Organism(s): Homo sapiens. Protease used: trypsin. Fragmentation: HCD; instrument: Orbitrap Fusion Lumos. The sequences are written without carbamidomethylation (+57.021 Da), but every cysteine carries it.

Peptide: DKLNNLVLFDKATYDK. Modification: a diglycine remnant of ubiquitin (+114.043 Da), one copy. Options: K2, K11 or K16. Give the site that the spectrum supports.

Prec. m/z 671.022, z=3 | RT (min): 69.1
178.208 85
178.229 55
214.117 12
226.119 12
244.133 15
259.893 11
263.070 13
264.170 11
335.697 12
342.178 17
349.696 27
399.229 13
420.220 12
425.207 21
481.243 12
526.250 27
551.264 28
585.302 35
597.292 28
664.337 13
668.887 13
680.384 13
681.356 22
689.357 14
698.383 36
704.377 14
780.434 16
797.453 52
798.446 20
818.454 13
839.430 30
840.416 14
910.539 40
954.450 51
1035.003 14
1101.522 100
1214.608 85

The ion evidence from y3+ at 425.207, y4+ at 526.250 and y5+ at 597.292 matches a modified K11 and not a modification on K16. The signal assigned to b7+ at 797.453, y8+ at 1101.522 and y9+ at 1214.608 is compatible with K11 and not with K2. So it is K11: DKLNNLVLFDK(gg)ATYDK.

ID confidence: 0.99
Fragment ions:
226.119: b2-H2O+
244.133: b2+
342.178: int(LNN)
349.696: b6++
399.229: b7++
420.220: y6++
425.207: y3+
526.250: y4+
551.264: y8++
585.302: b5+
597.292: y5+
680.384: b6-H2O+
681.356: b6-NH3+
698.383: b6+
780.434: b7-NH3+
797.453: b7+
839.430: y6+
910.539: b8+
954.450: y7+
1101.522: y8+
1214.608: y9+